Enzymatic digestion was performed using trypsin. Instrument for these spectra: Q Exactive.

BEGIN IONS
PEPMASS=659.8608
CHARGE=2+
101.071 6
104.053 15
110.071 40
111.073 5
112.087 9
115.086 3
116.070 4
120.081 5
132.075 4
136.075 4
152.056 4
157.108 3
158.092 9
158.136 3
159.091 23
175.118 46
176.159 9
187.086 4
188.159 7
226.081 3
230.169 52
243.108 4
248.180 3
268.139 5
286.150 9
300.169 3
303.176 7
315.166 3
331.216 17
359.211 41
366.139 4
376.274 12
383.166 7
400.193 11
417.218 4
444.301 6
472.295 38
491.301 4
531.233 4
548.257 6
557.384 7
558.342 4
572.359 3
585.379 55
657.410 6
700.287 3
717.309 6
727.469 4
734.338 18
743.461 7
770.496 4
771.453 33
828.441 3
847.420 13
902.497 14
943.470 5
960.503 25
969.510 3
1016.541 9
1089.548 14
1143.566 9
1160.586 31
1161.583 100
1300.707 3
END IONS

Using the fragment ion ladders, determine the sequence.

Precursor m/z 659.8608 at 2+ works out to 1317.707 Da neutral mass.

Beginning at water plus a proton (19.018), read the y ions from the C-terminus:
y1 175.118: +156.100 = R
y2 303.176: +128.058 = Q
y3 417.218: +114.042 = N
y4 548.257: +131.039 = M
y5 734.338: +186.081 = W
y6 847.420: +113.082 = L/I
y7 960.503: +113.083 = L/I
MH+ - last y ion: 358.21 = E with the terminal +229.16

Start at 1.007 (a proton) and follow the b series from the N-terminus:
b1 359.211: +358.204 = E with the terminal +229.16
b2 472.295: +113.084 = L/I
b3 585.379: +113.084 = L/I
b4 771.453: +186.074 = W
b5 902.497: +131.044 = M
b6 1016.541: +114.044 = N
Remainder from the last b ion to MH+ minus water: 284.16 = a gap, perhaps Q + R

The peptide matched here is [TMT6plex]-ELIWMNQR; its mass is calculated as 1317.707 Da. Note that the steps do not separate L from I.

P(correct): 0.99
Annotation: 585.379 = b3, 230.169 = intact tag, 175.118 = y1, 359.211 = b1, 472.295 = b2, 771.453 = b4, 960.503 = y7, 159.091 = W immonium, 734.338 = y5, 331.216 = a1, 104.053 = M immonium, 902.497 = b5, 847.420 = y6, 400.193 = y3-NH3, 286.150 = y2-NH3, 158.092 = y1-NH3, 112.087 = R-NH3 immonium, 1016.541 = b6, 557.384 = a3, 743.461 = a4, 303.176 = y2, 101.071 = Q immonium, 444.301 = a2, 717.309 = y5-NH3, 548.257 = y4, 943.470 = y7-NH3, 531.233 = y4-NH3, 417.218 = y3, 243.108 = int NQ, 300.169 = int IW, 157.108 = y1-H2O